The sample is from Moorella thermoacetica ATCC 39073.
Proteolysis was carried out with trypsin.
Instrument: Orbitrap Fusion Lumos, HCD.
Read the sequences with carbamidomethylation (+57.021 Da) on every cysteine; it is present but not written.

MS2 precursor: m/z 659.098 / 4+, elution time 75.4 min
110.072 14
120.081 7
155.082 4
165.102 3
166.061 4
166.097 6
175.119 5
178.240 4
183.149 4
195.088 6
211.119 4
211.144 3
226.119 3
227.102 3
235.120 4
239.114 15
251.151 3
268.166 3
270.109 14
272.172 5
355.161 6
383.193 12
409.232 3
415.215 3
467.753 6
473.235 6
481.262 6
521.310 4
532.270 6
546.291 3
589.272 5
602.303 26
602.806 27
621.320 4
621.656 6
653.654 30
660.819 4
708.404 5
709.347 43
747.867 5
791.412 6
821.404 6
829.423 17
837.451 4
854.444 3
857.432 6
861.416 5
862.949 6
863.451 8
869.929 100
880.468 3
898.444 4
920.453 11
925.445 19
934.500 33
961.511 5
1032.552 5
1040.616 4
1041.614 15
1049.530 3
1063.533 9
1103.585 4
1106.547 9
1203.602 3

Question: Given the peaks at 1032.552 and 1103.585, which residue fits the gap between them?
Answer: The residue matching the gap of 71.033 is alanine (A), residue mass 71.037.

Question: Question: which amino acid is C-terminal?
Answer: R = arginine.

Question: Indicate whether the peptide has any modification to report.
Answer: No, there is none to report.

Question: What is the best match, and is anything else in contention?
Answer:
  VPAVYFNLGAAIPGAEPHPWHHPR, 90%

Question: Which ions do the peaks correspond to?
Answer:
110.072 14 imm. H
120.081 7 imm. F
155.082 4 ?
165.102 3 ?
166.061 4 ?
166.097 6 ?
175.119 5 y1
178.240 4 ?
183.149 4 ?
195.088 6 ?
211.119 4 ?
211.144 3 ?
226.119 3 PGA internal
227.102 3 ?
235.120 4 ?
239.114 15 ?
251.151 3 ?
268.166 3 b3
270.109 14 ?
272.172 5 y2
355.161 6 PGAE internal
383.193 12 ?
409.232 3 y3
415.215 3 y6++
467.753 6 ?
473.235 6 y12+++
481.262 6 ?
521.310 4 ?
532.270 6 y8++
546.291 3 y4
589.272 5 PGAEPH internal
602.303 26 ?
602.806 27 ?
621.320 4 ?
621.656 6 ?
653.654 30 ?
660.819 4 y11++
708.404 5 ?
709.347 43 y12++
747.867 5 ?
791.412 6 b7
821.404 6 ?
829.423 17 y6
837.451 4 ?
854.444 3 ?
857.432 6 ?
861.416 5 ?
862.949 6 ?
863.451 8 ?
869.929 100 ?
880.468 3 ?
898.444 4 ?
920.453 11 ?
925.445 19 ?
934.500 33 ?
961.511 5 b9
1032.552 5 b10
1040.616 4 ?
1041.614 15 ?
1049.530 3 ?
1063.533 9 y8
1103.585 4 b11
1106.547 9 ?
1203.602 3 ?
Apparently also in the isolation window: LPGDPEGYLLSR (2+, m/z 658.85): b2 211.144, b4 383.193, y6 708.404, y7 837.451, y8 934.500, y9 1049.530, y10 1106.547, y11 1203.602